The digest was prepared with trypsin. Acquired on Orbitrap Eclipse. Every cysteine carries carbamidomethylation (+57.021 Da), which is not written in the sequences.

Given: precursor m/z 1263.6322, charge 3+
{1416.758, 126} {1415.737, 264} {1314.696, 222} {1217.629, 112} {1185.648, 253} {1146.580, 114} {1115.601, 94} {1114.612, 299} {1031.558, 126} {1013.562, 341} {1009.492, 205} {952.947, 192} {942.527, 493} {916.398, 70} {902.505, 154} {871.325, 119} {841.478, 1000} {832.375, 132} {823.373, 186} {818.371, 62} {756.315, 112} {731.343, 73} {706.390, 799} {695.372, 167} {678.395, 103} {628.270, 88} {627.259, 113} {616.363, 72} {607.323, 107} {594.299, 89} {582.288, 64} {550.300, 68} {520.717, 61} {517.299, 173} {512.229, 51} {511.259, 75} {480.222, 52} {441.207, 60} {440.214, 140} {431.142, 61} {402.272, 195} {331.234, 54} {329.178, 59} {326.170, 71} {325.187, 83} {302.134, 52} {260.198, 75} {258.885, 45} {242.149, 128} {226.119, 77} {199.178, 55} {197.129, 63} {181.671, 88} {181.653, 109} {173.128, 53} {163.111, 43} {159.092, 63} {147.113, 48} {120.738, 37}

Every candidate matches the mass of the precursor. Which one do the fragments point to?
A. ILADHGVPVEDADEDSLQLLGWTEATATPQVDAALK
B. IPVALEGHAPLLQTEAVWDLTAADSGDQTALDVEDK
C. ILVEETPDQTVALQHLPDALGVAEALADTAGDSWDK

Pick A, ILADHGVPVEDADEDSLQLLGWTEATATPQVDAALK. Counting the matched b and y ions gives 24 for A, 2 for B and 2 for C.

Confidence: high, 99%
Peak identities: y8 at 841.48, b7 at 706.39, y9 at 942.53, y10 at 1013.56, y11 at 1114.61, y14 at 1415.74, y12 at 1185.65, y13 at 1314.70, b19 2+ at 1009.49, y4 at 402.27, b18 2+ at 952.95, b16-H2O 2+ at 823.37, y5 at 517.30, b9 at 902.51, internal-PQVD at 440.21, b16 2+ at 832.38, internal-LQ at 242.15, b10 at 1031.56, b11 at 1146.58, internal-PVEDAD at 627.26, b12 at 1217.63, b6 at 607.32, a7 at 678.40, internal-PQV at 325.19, internal-PQ at 226.12, y2 at 260.20, b14 2+ at 731.34, y6 at 616.36, internal-PVE at 326.17, b5 at 550.30, internal-PQVDAA at 582.29, internal-VP at 197.13, Imm-W at 159.09, internal-EDAD at 431.14, a2 at 199.18, y3 at 331.23, internal-TEA at 302.13, y1 at 147.11